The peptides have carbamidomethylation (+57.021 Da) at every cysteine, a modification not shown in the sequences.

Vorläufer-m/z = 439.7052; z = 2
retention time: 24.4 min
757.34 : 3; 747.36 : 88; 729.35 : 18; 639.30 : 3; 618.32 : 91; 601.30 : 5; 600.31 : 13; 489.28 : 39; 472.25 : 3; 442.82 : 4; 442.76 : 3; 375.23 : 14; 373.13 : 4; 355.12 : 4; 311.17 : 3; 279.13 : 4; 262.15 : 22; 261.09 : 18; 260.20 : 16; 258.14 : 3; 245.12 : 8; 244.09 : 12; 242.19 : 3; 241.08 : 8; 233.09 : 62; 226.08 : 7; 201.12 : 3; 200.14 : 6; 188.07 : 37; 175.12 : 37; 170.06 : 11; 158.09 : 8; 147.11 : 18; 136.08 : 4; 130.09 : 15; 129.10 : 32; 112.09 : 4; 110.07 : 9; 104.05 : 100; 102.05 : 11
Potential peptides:
* MEENISR (99%)
Modifications: none
Theoretical neutral mass: 877.3964 Da
Error: -0.6 ppm
Backbone bonds with an ion: 6 of 6
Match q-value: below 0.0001
Protein match: Glycosyl hydrolase family 13 catalytic domain-containing protein (HMPREF9195_02376, A0AA87NNQ5)
Order not fixed by the main ion series: none
Fragment assignments:
imm(M)	104.05
y5	618.32
y6	747.36
a2	233.09
y4	489.28
y1	175.12
y2	262.15
y6-H2O	729.35
b2	261.09
y3	375.23
y5-H2O	600.31
int(EN)	244.09
imm(E)	102.05
y1-NH3	158.09
y2-NH3	245.12
int(EN-H2O)	226.08
int(EEN)	373.13
imm(R-NH3)	112.09
int(EEN-H2O)	355.12
y4-NH3	472.25
int(IS)	201.12

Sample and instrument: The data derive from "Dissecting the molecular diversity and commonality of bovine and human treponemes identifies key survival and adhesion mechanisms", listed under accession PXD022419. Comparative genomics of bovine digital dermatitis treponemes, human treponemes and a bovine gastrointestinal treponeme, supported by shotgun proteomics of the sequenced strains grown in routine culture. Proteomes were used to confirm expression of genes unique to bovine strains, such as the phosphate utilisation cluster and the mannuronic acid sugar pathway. Sample details: material: cell pellet. Proteolytic enzyme: trypsin. MS used: Q Exactive.